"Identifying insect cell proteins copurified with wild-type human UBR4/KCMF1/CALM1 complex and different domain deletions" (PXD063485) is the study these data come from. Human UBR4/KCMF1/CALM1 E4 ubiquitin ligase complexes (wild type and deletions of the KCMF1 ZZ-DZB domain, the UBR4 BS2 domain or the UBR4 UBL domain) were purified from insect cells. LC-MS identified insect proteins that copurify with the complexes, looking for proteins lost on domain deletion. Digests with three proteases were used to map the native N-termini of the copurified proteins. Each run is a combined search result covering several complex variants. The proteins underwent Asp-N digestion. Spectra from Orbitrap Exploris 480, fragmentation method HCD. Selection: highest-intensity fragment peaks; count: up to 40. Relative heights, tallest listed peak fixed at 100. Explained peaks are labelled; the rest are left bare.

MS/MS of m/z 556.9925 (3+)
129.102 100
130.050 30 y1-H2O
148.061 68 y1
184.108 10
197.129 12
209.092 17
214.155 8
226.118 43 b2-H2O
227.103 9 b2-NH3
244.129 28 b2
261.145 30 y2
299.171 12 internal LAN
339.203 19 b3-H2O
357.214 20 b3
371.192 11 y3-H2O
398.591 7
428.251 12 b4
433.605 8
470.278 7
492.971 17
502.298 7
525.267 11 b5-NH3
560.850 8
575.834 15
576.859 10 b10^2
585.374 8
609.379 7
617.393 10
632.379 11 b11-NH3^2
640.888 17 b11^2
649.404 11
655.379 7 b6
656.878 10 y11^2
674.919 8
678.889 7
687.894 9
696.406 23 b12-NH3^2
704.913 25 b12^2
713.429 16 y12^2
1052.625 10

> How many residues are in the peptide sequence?
Its length is 14 residues.

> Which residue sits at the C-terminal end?
Glutamate (E)

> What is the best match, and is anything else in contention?
DKLANLKKQLQQLE
Reliability: confident

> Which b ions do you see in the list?
b2, b3, b4, b6, b10, b11 and b12.

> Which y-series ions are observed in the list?
y1, y2, y11 and y12.

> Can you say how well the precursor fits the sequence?
Calculated m/z: 556.9929; error: -0.8 ppm.